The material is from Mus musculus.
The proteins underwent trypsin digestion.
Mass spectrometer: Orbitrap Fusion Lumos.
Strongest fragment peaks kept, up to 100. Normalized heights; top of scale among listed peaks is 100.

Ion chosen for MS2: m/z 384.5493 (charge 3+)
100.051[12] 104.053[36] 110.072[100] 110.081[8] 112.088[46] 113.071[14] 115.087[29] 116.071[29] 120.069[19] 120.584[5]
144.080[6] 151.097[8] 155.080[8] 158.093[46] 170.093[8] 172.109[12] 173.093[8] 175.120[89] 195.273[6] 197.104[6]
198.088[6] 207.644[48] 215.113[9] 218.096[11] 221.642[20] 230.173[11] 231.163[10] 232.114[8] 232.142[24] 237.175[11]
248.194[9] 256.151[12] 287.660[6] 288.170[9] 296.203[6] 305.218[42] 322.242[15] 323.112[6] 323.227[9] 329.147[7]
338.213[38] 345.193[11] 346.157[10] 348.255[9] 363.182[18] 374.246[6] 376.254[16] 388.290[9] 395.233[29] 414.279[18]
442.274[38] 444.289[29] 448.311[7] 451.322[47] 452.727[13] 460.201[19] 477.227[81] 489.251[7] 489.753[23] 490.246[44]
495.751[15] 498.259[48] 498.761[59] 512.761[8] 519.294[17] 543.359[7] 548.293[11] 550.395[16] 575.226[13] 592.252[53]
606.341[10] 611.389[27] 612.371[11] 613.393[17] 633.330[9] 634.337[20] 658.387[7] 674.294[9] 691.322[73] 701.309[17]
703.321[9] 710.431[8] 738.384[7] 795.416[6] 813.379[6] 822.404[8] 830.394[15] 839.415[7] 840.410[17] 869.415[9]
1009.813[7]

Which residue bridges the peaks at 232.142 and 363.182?
Subtraction gives 131.040, which matches the residue mass of methionine (M) (131.040).

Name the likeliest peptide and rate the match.
(tmtpro)-RVDNMGR
Match probability: 0.99

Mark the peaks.
imm M (104.05) | imm R-NH3 (112.09) | y1-NH3 (158.09) | y1 (175.12) | y5 3+ (198.09) | y2-NH3 (215.11) | b1 2+ (231.16) | y2 (232.14) | tag ion (305.22) | internal-VDN (329.15) | b3 2+ (338.21) | y3-NH3 (346.16) | y3 (363.18) | b4 2+ (395.23) | y4-NH3 (460.20) | y4 (477.23) | b2-NH3 (543.36) | y5-NH3 (575.23) | y5 (592.25) | b3-NH3 (658.39) | y6-NH3 (674.29) | y6 (691.32)